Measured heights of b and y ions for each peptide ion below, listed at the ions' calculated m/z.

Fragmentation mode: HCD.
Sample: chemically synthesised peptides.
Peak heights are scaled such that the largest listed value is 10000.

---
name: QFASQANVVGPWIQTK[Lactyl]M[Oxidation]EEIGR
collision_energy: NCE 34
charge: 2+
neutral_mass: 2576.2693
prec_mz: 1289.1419
masses: [175.119, 345.224, 474.267, 1632.805, 347.171, 232.140, 434.203, 276.134, 1627.823]
heights: [10000, 3518, 3083, 2866, 2659, 2441, 2256, 2109, 2059]
ann: ["y1", "y3", "y4", "y13", "b3", "y2", "b4", "b2", "b15"]

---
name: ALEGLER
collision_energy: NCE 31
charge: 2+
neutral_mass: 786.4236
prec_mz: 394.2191
masses: [603.310, 474.267, 185.128, 175.119, 484.277, 304.162, 716.394, 417.246, 358.701, 314.171, 371.193, 237.637]
heights: [10000, 4600, 3401, 2073, 737, 551, 408, 295, 265, 216, 67, 31]
ann: ["y5", "y4", "b2", "y1", "b5", "y2", "y6", "y3", "y6(2+)", "b3", "b4", "y4(2+)"]

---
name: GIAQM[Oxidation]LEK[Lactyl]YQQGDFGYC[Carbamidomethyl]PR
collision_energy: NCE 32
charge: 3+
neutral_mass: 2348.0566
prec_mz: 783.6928
masses: [272.172, 175.119, 171.113, 652.287, 630.328, 242.150, 370.208, 759.371, 718.348, 959.487, 480.247, 216.605, 1122.550, 561.779, 971.404, 1039.453, 1099.463, 595.266, 860.375, 959.438]
heights: [10000, 4783, 4229, 2715, 2549, 2400, 1304, 1168, 1140, 1137, 933, 684, 640, 425, 361, 211, 157, 116, 111, 90]
ann: ["y2", "y1", "b2", "y5", "b6", "b3", "b4", "b7", "b12(2+)", "b8", "b8(2+)", "y3(2+)", "b9", "b9(2+)", "y8", "b17(2+)", "y9", "y4", "y13(2+)", "b16(2+)"]

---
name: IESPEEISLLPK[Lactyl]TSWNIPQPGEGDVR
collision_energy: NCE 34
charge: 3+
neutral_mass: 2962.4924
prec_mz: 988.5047
masses: [954.464, 274.187, 729.353, 175.119, 243.134, 1067.548, 556.261, 1181.591, 1555.750, 998.504, 446.236, 330.166, 477.736, 685.304, 857.411, 885.420, 575.278]
heights: [10000, 4399, 3704, 1931, 1846, 1058, 997, 865, 769, 767, 530, 507, 507, 483, 465, 464, 315]
ann: ["y9", "y2", "y7", "y1", "b2", "y10", "b5", "y11", "y14", "b9", "y4", "b3", "y9(2+)", "b6", "y8", "b8", "y5"]

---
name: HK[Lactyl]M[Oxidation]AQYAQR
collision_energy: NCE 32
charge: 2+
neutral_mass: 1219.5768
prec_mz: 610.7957
masses: [175.119, 338.182, 736.374, 883.409, 1083.525, 542.266, 537.278, 485.218, 684.313, 442.208, 665.337, 374.215, 847.377, 303.178, 424.192]
heights: [10000, 7183, 4272, 3330, 2230, 1365, 695, 582, 437, 423, 364, 350, 240, 194, 165]
ann: ["y1", "b2", "y6", "y7", "y8", "y8(2+)", "y4", "b3", "b5", "y7(2+)", "y5", "y3", "b6", "y2", "b6(2+)"]